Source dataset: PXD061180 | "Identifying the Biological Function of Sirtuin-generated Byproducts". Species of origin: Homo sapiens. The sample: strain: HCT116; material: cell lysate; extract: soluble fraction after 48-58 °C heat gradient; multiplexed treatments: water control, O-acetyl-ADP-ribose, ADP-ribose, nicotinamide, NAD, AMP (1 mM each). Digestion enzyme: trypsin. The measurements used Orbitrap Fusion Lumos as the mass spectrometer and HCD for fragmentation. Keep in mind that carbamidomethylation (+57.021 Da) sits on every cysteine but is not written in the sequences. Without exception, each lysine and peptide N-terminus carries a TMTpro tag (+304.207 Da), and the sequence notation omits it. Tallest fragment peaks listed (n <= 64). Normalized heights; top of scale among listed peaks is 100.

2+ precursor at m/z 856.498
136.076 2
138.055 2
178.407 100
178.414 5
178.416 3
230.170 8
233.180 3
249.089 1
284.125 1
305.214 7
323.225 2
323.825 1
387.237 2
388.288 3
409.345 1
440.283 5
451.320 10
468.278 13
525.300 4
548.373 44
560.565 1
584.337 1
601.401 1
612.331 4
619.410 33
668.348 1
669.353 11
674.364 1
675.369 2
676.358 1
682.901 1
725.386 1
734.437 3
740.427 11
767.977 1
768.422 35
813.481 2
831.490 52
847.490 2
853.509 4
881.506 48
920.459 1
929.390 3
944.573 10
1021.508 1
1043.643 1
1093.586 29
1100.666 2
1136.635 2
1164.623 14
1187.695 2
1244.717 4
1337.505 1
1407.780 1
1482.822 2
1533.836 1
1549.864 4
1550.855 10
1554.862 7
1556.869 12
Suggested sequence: YGSGVLPDAPK
Match confidence: near certain
Other possibilities: nothing close
Modifications: only the fixed ones
Calculated mass: 1710.9802 Da
Protein match: RNA polymerase-associated protein RTF1 homolog (RTF1, Q92541)
Residues: 624-634
Species: Homo sapiens
Measured neutral mass: 1710.981 Da
Fragment matches:
m/z 136.076: immonium Y
m/z 284.125: internal PDA
m/z 305.214: whole tag
m/z 440.283: a1
m/z 451.320: y1
m/z 468.278: b1
m/z 525.300: b2
m/z 548.373: y2
m/z 584.337: a3
m/z 601.401: y3-H2O
m/z 612.331: b3
m/z 619.410: y3
m/z 669.353: b4
m/z 734.437: y4
m/z 740.427: a5
m/z 768.422: b5
m/z 813.481: y5-H2O
m/z 831.490: y5
m/z 847.490: precursor-H2O++
m/z 853.509: a6
m/z 881.506: b6
m/z 944.573: y6
m/z 1043.643: y7
m/z 1093.586: b8
m/z 1100.666: y8
m/z 1136.635: a9
m/z 1164.623: b9
m/z 1187.695: y9
m/z 1244.717: y10